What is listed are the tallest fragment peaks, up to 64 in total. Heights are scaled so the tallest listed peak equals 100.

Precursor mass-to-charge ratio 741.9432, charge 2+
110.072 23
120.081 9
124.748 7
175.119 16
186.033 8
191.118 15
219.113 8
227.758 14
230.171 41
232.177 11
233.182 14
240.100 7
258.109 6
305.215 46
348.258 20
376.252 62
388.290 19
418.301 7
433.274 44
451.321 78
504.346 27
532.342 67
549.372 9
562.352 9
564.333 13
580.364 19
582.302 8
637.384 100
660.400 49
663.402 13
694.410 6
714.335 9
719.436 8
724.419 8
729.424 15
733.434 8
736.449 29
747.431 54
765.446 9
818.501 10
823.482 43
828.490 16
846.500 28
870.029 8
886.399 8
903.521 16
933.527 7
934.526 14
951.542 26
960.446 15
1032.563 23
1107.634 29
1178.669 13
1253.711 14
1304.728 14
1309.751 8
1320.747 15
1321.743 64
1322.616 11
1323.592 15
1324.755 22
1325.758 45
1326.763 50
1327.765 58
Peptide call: [+304.2071]-AGVQSVGEK[+304.2071]
Estimated probability: 0.99
Modifications: a TMTpro tag on the N-terminus and a TMTpro tag on K9
Precursor mass error: +1.3 ppm
Intensity explained: 56%
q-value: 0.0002
Protein: Zinc finger CCCH domain-containing protein 18 (ZC3H18, Q86VM9)
Protein positions: 169-177
Species: Homo sapiens
Order not shown by the fragments: none
Ion assignments:
451.321	y1
580.364	y2
637.384	y3
736.449	y4
823.482	y5
951.542	y6
1107.634	y8
376.252	b1
433.274	b2
532.342	b3
660.400	b4
747.431	b5
846.500	b6
903.521	b7
1032.563	b8
562.352	y2-H2O
933.527	y6-H2O
729.424	b5-H2O
828.490	b6-H2O
348.258	a1
504.346	a3
719.436	a5
818.501	a6
733.434	prec-NH3^2
305.215	intact tag

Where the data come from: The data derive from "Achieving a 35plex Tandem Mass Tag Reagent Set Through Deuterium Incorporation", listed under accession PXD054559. The analysed material came from Homo sapiens. Sample conditions: material: cells. Digestion of the proteins employed trypsin. The peptide ions were fragmented by HCD.